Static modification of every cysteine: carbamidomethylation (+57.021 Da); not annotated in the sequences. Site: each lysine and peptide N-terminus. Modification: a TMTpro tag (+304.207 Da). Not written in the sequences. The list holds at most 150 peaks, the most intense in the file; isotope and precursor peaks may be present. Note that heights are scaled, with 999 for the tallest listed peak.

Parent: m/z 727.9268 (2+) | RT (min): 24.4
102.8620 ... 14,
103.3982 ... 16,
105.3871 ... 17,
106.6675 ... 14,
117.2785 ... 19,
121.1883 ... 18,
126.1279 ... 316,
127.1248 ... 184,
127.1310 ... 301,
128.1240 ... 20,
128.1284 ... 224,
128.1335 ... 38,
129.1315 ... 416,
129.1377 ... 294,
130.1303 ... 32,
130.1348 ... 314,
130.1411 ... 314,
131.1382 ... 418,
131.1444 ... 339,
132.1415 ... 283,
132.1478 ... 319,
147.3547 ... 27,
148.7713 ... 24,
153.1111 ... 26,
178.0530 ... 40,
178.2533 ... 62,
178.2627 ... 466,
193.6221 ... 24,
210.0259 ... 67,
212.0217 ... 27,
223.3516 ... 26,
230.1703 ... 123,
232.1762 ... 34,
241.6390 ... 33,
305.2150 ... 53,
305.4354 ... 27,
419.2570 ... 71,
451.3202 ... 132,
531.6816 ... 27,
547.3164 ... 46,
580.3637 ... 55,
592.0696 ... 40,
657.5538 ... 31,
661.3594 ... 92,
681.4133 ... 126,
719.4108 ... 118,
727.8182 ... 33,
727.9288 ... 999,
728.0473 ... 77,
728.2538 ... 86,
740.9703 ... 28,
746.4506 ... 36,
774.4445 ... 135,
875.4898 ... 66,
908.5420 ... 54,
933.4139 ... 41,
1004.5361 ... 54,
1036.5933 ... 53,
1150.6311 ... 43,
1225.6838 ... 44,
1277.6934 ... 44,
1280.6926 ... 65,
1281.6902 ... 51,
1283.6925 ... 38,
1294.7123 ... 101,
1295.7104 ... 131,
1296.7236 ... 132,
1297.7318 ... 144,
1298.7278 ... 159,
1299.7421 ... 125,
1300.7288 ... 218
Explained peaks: y1 (451.32); y2 (580.36); y3 (681.41); y5 (908.54); y6 (1036.59); b1 (419.26); b2 (547.32); b3 (661.36); b4 (774.44); b5 (875.49); b6 (1004.54); a4 (746.45); precursor-NH3 2+ (719.41); precursor 2+ (727.93); whole tag (305.22); reporter (126.13); reporter (127.12); reporter (127.13); reporter (128.12); reporter (128.13); reporter (128.13); reporter (129.13); reporter (129.14); reporter (130.13); reporter (130.13); reporter (130.14); reporter (131.14); reporter (131.14); reporter (132.14); reporter (132.15)
Peptide call: NQNLTEK
Posterior probability: 99%
Share of listed intensity explained: 68%
Bonds covered: 6 of 6
Protein: Early endosome antigen 1 (Eea1, Q8BL66)
Location: 304-310
Species: Mus musculus
Precursor neutral mass: 1453.839 Da

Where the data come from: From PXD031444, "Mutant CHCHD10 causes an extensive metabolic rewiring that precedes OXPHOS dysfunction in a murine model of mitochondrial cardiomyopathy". Sample: Mus musculus. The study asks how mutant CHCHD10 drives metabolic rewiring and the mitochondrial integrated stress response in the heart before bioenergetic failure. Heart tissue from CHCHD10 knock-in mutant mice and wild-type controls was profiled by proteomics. Recorded for this sample: material: heart. Proteins were proteolysed with trypsin. Fragmentation: HCD; instrument: Orbitrap Fusion Lumos.